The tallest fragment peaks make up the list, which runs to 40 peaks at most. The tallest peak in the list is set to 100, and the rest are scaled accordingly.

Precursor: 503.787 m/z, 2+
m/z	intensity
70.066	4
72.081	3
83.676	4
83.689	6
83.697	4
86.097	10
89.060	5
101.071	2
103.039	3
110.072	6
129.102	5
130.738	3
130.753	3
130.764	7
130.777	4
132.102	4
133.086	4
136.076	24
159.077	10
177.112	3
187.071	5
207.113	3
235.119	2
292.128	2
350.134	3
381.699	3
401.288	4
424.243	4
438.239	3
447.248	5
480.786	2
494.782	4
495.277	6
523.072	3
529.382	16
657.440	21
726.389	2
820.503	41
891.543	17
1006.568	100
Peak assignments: y1 (132.102), y3 (401.288), y4 (529.382), y5 (657.440), y6 (820.503), y7 (891.543), b2 (187.071), b3 (350.134), b6^2+ (381.699), b7^2+ (438.239), a2 (159.077), precursor-H2O^2+ (494.782), precursor-NH3^2+ (495.277), precursor (1006.568), int(YQ) (292.128), imm(L/I) (86.097), imm(Q) (101.071), imm(Y) (136.076)
Peptide: DAYQKRLL
Confidence in the match: 0.99
Monoisotopic mass: 1005.5607 Da
Intensity explained: 76%
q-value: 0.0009
Protein match: Desmoplakin (DSP, P15924)
Location: 136-143
Neutral mass: 1005.559 Da
Order not shown by the fragments: none

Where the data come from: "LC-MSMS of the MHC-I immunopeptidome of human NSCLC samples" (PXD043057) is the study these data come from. Taxon: Homo sapiens. Sample conditions: material: lung tumor tissue; clinical group: non-small cell lung carcinoma; extract: MHC class I immunoprecipitation (W6/32), eluted peptides. The peptides under study were measured in the absence of a protease digestion step. The experiment used orbitrap as its mass spectrometer.